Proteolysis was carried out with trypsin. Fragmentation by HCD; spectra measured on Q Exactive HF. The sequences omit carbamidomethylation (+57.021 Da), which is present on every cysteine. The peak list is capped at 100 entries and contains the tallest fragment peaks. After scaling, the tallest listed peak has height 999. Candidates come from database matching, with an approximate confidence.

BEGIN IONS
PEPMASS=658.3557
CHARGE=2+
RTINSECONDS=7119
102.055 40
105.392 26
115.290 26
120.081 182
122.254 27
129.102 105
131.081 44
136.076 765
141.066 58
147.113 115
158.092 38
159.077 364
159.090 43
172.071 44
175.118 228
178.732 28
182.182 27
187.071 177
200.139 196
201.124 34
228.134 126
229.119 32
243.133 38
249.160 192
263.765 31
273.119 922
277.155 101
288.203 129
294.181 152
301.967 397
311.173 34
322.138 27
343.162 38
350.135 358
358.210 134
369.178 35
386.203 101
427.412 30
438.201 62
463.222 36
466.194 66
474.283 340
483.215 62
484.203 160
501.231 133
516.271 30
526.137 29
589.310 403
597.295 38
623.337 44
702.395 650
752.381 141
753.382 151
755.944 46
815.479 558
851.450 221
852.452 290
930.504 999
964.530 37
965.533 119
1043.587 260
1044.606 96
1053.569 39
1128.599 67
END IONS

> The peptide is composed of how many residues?
It contains 11 residues.

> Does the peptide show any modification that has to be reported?
No, none.

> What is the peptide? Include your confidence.
TGNLDLLDWLR [99%]

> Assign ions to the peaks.
930.50  y7
273.12  b3
702.40  y5
815.48  y6
589.31  y4
159.08  b2
474.28  y3
1043.59  y8
175.12  y1
200.14  NL-28 internal
484.20  b5-17
358.21  a4
501.23  b5
288.20  y2
228.13  NL internal
386.20  b4
483.22  b5-18
141.07  b2-18
131.08  a2
172.07  GN internal
159.09  immonium W
158.09  y1-17
343.16  NLD internal
369.18  b4-17
201.12  LD-28 internal
229.12  LD internal
Likely interfering peptide: GEYLVESLEFK, charge 2, m/z 657.34; its peaks: y1 147.11, b2 187.07, y2 294.18, b3 350.14, b4 463.22, y5 623.34, y6 752.38, y7 851.45, y8 964.53